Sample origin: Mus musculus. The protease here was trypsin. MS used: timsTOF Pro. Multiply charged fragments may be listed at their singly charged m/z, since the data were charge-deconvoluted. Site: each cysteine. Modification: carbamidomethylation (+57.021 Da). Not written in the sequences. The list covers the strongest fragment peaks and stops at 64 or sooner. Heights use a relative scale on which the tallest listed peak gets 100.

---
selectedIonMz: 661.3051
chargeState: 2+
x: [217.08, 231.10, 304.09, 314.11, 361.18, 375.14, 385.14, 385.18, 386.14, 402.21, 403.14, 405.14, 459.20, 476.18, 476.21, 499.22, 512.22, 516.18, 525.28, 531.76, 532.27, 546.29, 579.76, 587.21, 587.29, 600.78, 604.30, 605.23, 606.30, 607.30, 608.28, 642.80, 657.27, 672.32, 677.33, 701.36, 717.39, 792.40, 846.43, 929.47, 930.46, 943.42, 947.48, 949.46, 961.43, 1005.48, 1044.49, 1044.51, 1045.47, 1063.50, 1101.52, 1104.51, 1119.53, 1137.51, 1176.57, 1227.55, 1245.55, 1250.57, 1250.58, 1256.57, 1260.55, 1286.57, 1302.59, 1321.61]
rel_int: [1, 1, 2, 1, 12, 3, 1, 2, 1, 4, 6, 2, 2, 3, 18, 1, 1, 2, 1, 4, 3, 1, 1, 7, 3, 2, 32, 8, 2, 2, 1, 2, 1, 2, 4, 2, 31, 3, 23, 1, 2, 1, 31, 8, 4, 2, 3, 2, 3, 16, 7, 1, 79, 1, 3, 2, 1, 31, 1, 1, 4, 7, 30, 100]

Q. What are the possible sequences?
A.
#1 AMGDTEIKDGER [99%]

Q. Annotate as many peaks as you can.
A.
- y3, 361.18
- y4, 476.21
- y5, 604.30
- y6, 717.39
- y7, 846.43
- y8, 947.48
- y9^2, 531.76
- y10, 1119.53
- y11, 1250.57
- b5, 476.18
- b6, 605.23
- b9, 961.43
- y8-H2O, 929.47
- y8-NH3, 930.46
- y9-H2O, 1044.49
- y9-NH3, 1045.47
- y10-H2O, 1101.52
- b6-H2O, 587.21
- b9-H2O, 943.42
- p, 1321.61
- internal-TE, 231.10
- internal-GDTE, 403.14
- internal-MGDT, 405.14

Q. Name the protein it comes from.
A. Coatomer subunit beta' (Copb2, O55029), residues 329 to 340.

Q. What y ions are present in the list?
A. y3, y4, y5, y6, y7, y8, y9, y10 and y11.

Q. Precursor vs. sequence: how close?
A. The calculated m/z equals 661.3063; accordingly, the error equals -1.8 ppm.